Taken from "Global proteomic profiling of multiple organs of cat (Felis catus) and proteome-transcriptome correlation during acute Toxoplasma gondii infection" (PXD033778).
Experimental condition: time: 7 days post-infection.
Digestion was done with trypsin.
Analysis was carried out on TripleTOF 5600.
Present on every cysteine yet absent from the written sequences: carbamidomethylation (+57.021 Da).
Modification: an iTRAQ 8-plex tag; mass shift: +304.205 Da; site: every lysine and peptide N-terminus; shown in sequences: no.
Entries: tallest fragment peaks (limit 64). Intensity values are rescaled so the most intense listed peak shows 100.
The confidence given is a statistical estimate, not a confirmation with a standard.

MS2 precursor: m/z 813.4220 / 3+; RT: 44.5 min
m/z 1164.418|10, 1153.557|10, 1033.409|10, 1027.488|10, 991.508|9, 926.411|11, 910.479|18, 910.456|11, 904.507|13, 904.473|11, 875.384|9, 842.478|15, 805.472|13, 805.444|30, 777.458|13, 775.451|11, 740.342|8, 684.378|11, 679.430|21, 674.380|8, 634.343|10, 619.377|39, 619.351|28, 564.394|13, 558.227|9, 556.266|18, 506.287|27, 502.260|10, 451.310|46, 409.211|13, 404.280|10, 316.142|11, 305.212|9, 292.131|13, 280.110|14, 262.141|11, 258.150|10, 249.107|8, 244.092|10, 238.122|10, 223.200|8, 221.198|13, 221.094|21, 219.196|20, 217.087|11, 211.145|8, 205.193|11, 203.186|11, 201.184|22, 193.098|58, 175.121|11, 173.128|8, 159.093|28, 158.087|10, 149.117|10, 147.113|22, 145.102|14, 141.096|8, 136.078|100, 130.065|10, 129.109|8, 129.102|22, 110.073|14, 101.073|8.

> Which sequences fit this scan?
SNIWVAGDAACFYDIK [99%]

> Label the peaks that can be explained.
451.310 = y1 | 564.394 = y2 | 679.430 = y3 | 842.478 = y4 | 910.456 = y13^2 | 506.287 = b2 | 619.377 = b3 | 805.444 = b4 | 904.507 = b5 | 244.092 = int AGD | 136.078 = imm(Y) | 159.093 = imm(W) | 305.212 = whole tag

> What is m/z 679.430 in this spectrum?
The ion observed at m/z 679.430 is y3. It represents the last 3 residues (DIK), charge 1+.

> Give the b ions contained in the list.
b2, b3, b4 and b5.